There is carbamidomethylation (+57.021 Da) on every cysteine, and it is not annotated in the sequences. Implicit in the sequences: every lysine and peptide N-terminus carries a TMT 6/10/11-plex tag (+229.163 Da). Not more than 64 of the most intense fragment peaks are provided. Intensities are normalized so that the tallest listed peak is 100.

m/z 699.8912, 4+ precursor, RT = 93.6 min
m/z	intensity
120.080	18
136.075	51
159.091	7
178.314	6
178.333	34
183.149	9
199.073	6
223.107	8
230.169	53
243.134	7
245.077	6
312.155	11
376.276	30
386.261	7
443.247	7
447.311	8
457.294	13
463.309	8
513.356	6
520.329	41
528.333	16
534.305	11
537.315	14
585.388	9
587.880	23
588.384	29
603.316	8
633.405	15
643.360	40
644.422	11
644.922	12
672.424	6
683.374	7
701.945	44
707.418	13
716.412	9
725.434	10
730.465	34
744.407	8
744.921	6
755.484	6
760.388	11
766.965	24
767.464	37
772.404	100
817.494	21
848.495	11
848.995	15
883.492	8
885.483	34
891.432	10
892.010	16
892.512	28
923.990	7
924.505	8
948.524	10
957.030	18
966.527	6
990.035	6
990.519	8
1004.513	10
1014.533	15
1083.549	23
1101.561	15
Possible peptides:
- NLADEIESYMNLKSPLGSK (99%)
Modifications: only the fixed ones; Monoisotopic mass: 2795.5348 Da; Precursor mass error: +0.3 ppm; Cleavages seen: 16 of 18; From protein: DENN domain-containing protein 4C (DENND4C, Q5VZ89); Protein positions: 1231-1249; Taxon: Homo sapiens; Neutral mass: 2795.536 Da; Residues the ladder does not order: N1-L2, M10-N11
Fragment annotation: 136.075 [immonium Y]; 230.169 [tag ion]; 243.134 [internal EI]; 245.077 [internal DE]; 376.276 [y(1)]; 457.294 [b(2)]; 463.309 [y(2)]; 520.329 [y(3)]; 528.333 [b(3)]; 585.388 [internal NLK]; 587.880 [y(7)++]; 588.384 [y(7)++ 13C]; 633.405 [y(4)]; 643.360 [b(4)]; 644.422 [y(8)++]; 644.922 [y(8)++ 13C]; 672.424 [internal NLKS]; 730.465 [y(5)]; 744.407 [a(5)]; 766.965 [y(10)++]; 767.464 [y(10)++ 13C]; 772.404 [b(5)]; 817.494 [y(6)]; 848.495 [y(11)++]; 848.995 [y(11)++ 13C]; 883.492 [y(12)-NH3++]; 885.483 [b(6)]; 892.010 [y(12)++]; 892.512 [y(12)++ 13C]; 990.519 [b(13)++]; 1014.533 [b(7)]; 1083.549 [b(8)-H2O]; 1101.561 [b(8)]

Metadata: The sample was sourced from Homo sapiens. Sample conditions: material: cultured cells. Protease used: trypsin. Mass spectrometer: Orbitrap Fusion Lumos. Fragmentation method: HCD.